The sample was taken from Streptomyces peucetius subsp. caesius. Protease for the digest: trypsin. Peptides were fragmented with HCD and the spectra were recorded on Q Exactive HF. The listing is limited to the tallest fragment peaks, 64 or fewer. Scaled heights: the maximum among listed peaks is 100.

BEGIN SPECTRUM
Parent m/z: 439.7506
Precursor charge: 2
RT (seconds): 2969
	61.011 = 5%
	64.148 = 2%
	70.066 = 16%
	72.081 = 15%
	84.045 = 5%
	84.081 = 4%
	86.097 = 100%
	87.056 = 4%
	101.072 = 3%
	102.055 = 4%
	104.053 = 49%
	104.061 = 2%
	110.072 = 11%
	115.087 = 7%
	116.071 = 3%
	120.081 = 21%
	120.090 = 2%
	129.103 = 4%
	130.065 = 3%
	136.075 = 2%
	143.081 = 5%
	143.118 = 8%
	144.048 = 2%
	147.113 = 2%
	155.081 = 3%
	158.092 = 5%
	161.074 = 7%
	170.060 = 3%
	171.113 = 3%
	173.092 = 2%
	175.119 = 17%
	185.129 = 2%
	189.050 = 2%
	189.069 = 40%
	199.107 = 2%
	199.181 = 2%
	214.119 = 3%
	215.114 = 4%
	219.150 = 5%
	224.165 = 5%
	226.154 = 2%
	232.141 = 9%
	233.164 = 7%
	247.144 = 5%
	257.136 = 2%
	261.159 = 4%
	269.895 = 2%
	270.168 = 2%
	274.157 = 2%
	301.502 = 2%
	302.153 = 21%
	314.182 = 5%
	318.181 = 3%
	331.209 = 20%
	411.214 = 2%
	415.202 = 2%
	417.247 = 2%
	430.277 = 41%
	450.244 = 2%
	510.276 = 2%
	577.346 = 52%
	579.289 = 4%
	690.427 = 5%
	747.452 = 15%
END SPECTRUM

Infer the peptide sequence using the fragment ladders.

The precursor sits at m/z 439.7506 with charge 2+, so the neutral mass is 877.487 Da.

y ions in order from the C-terminus, measured from water plus a proton (19.018):
y1 175.119: +156.101 = R
y2 232.141: +57.022 = G
y3 331.209: +99.068 = V
y4 430.277: +99.068 = V
y5 577.346: +147.069 = F
y6 690.427: +113.081 = L/I
y7 747.452: +57.025 = G
Delta mass, final y ion to intact peptide (MH+): 131.04 = M

The b-ion series, read from the N-terminus, with a start of 1.007 (one proton):
b2 189.069: +188.062 = a gap consistent with G + M, or S + T
b3 302.153: +113.084 = L/I

Peptide matched to the spectrum: MGLFVVGR, computed mass 877.484 Da. Caveat: nothing in these steps tells L from I.

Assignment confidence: 0.99
Peaks accounted for:
  72.081 immonium V
  86.097 immonium L/I
  104.053 immonium M
  120.081 immonium F
  143.118 internal GL-CO
  158.092 y1-NH3
  161.074 a2
  171.113 internal GL
  175.119 y1
  189.069 b2
  215.114 y2-NH3
  219.150 internal FV-CO
  232.141 y2
  233.164 internal LF-CO
  247.144 internal FV
  261.159 internal LF
  274.157 a3
  302.153 b3
  314.182 y3-NH3
  318.181 internal GLF
  331.209 y3
  417.247 internal GLFV
  430.277 y4
  577.346 y5
  690.427 y6
  747.452 y7